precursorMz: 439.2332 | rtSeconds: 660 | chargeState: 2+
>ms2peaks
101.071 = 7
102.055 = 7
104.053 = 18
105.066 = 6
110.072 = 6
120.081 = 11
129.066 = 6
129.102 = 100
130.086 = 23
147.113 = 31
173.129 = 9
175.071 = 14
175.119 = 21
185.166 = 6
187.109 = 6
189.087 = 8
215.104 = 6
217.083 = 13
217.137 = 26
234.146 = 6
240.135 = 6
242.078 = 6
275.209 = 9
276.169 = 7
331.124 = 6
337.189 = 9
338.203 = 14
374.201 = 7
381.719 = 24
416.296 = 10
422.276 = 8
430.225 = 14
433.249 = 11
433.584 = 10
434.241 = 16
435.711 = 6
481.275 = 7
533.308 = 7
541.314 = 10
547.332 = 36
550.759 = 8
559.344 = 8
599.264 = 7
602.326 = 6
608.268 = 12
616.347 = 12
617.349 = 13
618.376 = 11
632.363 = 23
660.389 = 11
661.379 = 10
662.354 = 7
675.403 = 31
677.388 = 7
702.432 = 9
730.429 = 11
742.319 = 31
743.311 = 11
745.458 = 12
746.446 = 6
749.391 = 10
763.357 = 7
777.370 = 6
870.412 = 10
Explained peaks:
| m/z | ion |
|---|---|
| 104.053 | imm. M |
| 175.071 | a2 |
| 175.119 | y1 |
| 242.078 | b3-18 |
| 331.124 | b4 |
| 338.203 | y6^2 |
| 381.719 | y7^2 |
| 416.296 | y3 |
| 430.225 | parent-18^2 |
| 547.332 | y4 |
| 618.376 | y5 |
| 675.403 | y6 |
Peptide: DSGAMLKR (confidence 0.99)
Elemental formula: C35H64N12O12S
Calculated monoisotopic mass: 876.4487 Da
Matched intensity: 25%
Source protein: Large ribosomal subunit protein uL22 (rplV, F0REZ7)
Protein positions: 97-104
Measured neutral mass: 876.452 Da
Stretches of unproven order: L6-K7

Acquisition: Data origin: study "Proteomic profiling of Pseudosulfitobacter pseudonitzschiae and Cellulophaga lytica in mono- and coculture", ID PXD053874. Species listed for the study: Cellulophaga lytica and Pseudosulfitobacter pseudonitzschiae. Conditions of this sample: material: cells from agar colonies; medium: RMAR agar (1.2% agar). Cleavage enzyme: trypsin. Fragment spectra were generated by HCD and measured on Orbitrap Exploris 480.